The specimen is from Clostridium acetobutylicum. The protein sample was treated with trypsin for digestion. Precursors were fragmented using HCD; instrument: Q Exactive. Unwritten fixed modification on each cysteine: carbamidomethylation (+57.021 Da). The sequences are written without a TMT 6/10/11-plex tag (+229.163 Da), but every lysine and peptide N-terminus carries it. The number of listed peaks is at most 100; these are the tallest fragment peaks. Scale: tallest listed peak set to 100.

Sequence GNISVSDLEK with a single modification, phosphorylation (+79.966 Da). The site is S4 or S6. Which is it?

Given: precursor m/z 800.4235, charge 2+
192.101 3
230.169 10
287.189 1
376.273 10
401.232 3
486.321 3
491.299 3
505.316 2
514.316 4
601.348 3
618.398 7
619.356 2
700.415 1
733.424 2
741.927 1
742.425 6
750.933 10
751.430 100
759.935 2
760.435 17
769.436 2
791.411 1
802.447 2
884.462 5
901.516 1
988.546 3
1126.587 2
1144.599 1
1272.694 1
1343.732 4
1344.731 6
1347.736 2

The modification resides on S6; written in full, GNISVS(ph)DLEK. Ion evidence (b4 at 601.348 and b5 at 700.415) fits S6, not S4.

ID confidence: 0.99
Peak annotations:
- 230.169: intact tag
- 287.189: b1
- 376.273: y1
- 401.232: b2
- 486.321: a3
- 505.316: y2
- 514.316: b3
- 601.348: b4
- 618.398: y3
- 700.415: b5
- 733.424: y4
- 751.430: parent-H3PO4(2+)
- 769.436: b6-H3PO4
- 791.411: parent-H2O(2+)
- 802.447: y5-H3PO4
- 884.462: b7-H3PO4
- 901.516: y6-H3PO4
- 988.546: y7-H3PO4
- 1126.587: b9-H3PO4